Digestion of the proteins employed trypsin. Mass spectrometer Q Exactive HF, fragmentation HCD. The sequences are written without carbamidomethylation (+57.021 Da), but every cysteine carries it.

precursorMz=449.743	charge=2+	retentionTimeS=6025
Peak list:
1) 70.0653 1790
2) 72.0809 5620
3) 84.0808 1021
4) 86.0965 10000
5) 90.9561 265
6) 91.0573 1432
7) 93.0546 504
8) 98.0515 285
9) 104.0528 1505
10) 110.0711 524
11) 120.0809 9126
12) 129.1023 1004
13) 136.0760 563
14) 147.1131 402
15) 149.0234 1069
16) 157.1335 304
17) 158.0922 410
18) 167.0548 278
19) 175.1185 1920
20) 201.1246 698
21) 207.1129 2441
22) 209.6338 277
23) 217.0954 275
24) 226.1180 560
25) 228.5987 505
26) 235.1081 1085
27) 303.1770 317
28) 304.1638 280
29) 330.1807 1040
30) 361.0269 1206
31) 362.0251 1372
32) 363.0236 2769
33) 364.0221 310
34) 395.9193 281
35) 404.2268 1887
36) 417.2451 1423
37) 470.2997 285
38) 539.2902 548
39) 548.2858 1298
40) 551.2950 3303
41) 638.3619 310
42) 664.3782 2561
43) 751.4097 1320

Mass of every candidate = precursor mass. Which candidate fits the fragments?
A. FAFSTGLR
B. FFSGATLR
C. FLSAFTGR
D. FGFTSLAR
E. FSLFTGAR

The peptide is FSLFTGAR (E). Ion types: b and y; matched: 2 for A, 2 for B, 3 for C, 2 for D and 7 for E.

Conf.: 0.99
Assigned peaks: [(175.1185, "y1"), (303.1770, "y3"), (404.2268, "y4"), (551.2950, "y5"), (664.3782, "y6"), (751.4097, "y7"), (235.1081, "b2"), (158.0922, "y1-NH3"), (217.0954, "b2-H2O"), (330.1807, "b3-H2O"), (207.1129, "a2"), (201.1246, "SL internal"), (86.0965, "L/I immonium"), (120.0809, "F immonium")]